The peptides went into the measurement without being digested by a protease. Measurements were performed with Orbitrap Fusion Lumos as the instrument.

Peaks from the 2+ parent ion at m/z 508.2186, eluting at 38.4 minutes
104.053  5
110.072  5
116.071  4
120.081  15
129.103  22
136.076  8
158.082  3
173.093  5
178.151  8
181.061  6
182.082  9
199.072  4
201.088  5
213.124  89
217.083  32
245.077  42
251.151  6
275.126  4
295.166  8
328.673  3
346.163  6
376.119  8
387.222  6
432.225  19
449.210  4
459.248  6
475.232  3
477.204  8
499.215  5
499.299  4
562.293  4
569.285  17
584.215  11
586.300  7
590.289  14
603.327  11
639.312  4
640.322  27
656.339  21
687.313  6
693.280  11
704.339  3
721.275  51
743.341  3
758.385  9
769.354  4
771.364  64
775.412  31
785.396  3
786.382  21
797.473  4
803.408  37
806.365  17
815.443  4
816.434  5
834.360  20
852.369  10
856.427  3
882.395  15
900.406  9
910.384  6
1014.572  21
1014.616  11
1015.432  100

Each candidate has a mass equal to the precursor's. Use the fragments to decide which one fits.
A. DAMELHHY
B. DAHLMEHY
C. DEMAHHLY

C.

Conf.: firm
Peak labels:
- imm(M), 104.05
- imm(H), 110.07
- imm(Y), 136.08
- y1, 182.08
- a2, 217.08
- b2, 245.08
- y2, 295.17
- int(AHH), 346.16
- b3, 376.12
- y3, 432.23
- int(AHHL), 459.25
- int(MAHH), 477.20
- precursor-H2O 2+, 499.22
- y4, 569.29
- b5, 584.22
- y5, 640.32
- a6, 693.28
- b6, 721.28
- y6, 771.36
- a7, 806.37
- b7, 834.36
- y7-H2O, 882.40
- y7, 900.41
- precursor, 1015.43